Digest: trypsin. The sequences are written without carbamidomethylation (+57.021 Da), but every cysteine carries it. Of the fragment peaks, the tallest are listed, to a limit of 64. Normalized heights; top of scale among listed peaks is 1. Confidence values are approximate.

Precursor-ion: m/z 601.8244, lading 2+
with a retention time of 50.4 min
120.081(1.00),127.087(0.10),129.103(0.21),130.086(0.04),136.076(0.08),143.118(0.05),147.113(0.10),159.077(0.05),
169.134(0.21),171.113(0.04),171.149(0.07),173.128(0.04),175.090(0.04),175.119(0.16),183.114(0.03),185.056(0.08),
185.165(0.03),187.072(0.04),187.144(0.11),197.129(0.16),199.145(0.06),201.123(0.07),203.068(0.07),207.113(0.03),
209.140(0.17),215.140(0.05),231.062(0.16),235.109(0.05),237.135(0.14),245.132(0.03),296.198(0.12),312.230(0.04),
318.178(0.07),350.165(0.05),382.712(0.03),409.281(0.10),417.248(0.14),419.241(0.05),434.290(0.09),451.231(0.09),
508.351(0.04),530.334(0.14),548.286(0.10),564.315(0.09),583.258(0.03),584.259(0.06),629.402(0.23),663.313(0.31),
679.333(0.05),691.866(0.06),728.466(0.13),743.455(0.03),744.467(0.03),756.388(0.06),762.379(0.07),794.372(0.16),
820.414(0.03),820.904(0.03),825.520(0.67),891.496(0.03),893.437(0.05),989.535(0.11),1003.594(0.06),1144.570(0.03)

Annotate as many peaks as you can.
* 120.081 = Imm-F
* 129.103 = y1-H2O
* 130.086 = y1-NH3
* 147.113 = y1
* 169.134 = int. PV-CO
* 171.149 = int. VV-CO
* 197.129 = int. PV
* 199.145 = int. VV
* 203.068 = a2
* 231.062 = b2
* 296.198 = int. PVV
* 312.230 = int. VVL
* 318.178 = y3
* 409.281 = int. PVVL
* 417.248 = y4
* 508.351 = int. PVVLV
* 530.334 = y5
* 629.402 = y6
* 728.466 = y7
* 825.520 = y8

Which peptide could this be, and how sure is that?
1) DDFPVVLVGNK: 99%